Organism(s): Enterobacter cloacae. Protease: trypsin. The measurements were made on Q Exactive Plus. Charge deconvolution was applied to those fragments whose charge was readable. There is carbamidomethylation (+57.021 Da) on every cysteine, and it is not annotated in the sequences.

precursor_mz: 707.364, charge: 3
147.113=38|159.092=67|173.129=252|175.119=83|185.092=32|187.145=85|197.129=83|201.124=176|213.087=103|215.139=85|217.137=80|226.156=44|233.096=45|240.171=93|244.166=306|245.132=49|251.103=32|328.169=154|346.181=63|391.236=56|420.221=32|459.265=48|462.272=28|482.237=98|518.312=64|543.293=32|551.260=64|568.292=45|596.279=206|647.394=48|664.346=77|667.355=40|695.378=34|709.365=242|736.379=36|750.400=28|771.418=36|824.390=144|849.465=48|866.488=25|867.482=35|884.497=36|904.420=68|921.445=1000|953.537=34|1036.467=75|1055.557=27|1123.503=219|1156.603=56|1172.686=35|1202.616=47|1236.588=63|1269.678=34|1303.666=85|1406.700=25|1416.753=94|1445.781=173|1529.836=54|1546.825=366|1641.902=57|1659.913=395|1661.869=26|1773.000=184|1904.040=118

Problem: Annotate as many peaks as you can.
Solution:
y1+	175.119
y4+	482.237
y5+	596.279
y6+	709.365
y7+	824.390
y8+	921.445
y9+	1036.467
y10+	1123.503
y11+	1236.588
y13+	1406.700
b2+	201.124
b5+	543.293
b7+	771.418
b8+	884.497
y6-H2O++	346.181
y8-NH3+	904.420
b8-H2O+	866.488
b8-NH3+	867.482
a2+	173.129
int. DP-CO	185.092
int. DP	213.087
int. SY	251.103
W immonium	159.092

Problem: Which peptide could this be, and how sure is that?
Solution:
  TVVGWK[Carbamyl]GLISDPDLNGSYR	0.90

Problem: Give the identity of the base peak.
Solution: Identity of m/z 921.445: y8+ - the last 8 residues (PDLNGSYR), charge 1+.

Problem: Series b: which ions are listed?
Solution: b2, b5, b7 and b8.